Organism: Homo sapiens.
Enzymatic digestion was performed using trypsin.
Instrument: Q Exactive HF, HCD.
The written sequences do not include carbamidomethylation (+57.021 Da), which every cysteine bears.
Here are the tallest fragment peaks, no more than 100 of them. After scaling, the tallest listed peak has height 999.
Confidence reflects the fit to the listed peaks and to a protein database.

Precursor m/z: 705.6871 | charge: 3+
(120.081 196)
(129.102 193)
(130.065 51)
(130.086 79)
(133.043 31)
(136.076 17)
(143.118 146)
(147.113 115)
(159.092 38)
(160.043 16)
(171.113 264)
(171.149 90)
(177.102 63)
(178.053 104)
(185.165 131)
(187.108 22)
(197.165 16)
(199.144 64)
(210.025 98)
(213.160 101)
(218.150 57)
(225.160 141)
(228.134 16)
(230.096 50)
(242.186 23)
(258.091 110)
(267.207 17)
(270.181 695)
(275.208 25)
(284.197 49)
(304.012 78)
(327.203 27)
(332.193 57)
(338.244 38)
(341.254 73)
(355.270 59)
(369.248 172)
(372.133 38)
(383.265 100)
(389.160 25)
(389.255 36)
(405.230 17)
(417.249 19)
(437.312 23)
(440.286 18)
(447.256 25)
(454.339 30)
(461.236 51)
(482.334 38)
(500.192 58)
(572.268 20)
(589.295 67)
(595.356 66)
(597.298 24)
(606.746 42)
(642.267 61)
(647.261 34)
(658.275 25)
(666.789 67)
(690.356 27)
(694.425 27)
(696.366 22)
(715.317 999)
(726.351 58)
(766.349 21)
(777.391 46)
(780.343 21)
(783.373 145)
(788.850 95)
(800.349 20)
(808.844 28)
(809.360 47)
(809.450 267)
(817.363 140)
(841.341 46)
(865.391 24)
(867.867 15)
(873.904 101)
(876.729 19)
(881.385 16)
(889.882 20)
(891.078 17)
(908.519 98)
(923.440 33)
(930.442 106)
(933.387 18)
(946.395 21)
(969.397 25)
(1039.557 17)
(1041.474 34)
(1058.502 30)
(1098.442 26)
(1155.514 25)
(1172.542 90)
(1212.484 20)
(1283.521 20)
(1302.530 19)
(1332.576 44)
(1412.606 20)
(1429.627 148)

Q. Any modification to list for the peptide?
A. No, none.

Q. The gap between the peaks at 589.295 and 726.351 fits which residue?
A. The residue matching the gap of 137.056 is histidine (H), residue mass 137.059.

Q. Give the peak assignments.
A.
m/z 147.11: y1
m/z 218.15: y2
m/z 332.19: y3
m/z 461.24: y4
m/z 589.30: y5
m/z 726.35: y6
m/z 783.37: y7
m/z 930.44: y8
m/z 1058.50: y9
m/z 1172.54: y10
m/z 1332.58: y11
m/z 666.79: y11²⁺
m/z 1429.63: y12
m/z 715.32: y12²⁺
m/z 788.85: y13²⁺
m/z 817.36: y14²⁺
m/z 873.90: y15²⁺
m/z 923.44: y16²⁺
m/z 171.11: b2
m/z 270.18: b3
m/z 369.25: b4
m/z 482.33: b5
m/z 129.10: y1-H2O
m/z 130.09: y1-NH3
m/z 572.27: y5-NH3
m/z 766.35: y7-NH3
m/z 1041.47: y9-NH3
m/z 1155.51: y10-NH3
m/z 658.28: y11-NH3²⁺
m/z 1412.61: y12-NH3
m/z 780.34: y13-NH3²⁺
m/z 808.84: y14-NH3²⁺
m/z 865.39: y15-NH3²⁺
m/z 143.12: a2
m/z 242.19: a3
m/z 341.25: a4
m/z 454.34: a5
m/z 171.15: internal-VV-CO
m/z 185.17: internal-LV-CO
m/z 199.14: internal-VV
m/z 213.16: internal-LV
m/z 230.10: internal-PC-CO
m/z 258.09: internal-PC
m/z 372.13: internal-PCN
m/z 417.25: internal-VLGF
m/z 500.19: internal-PCNQ
m/z 647.26: internal-PCNQF
m/z 120.08: Imm-F
m/z 133.04: Imm-C(cam)

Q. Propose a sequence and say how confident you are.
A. GLVVLGFPCNQFGHQENAK - 99%

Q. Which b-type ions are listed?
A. b2, b3, b4 and b5.

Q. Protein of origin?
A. Glutathione peroxidase 1 (GPX1, P07203), residues 70 to 88.

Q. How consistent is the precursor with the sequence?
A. That is an error of +1.3 ppm, since the calculated m/z is 705.6862.

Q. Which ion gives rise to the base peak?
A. The signal at m/z 715.317 is annotated y12²⁺: the last 12 residues (PCNQFGHQENAK), charge 2+.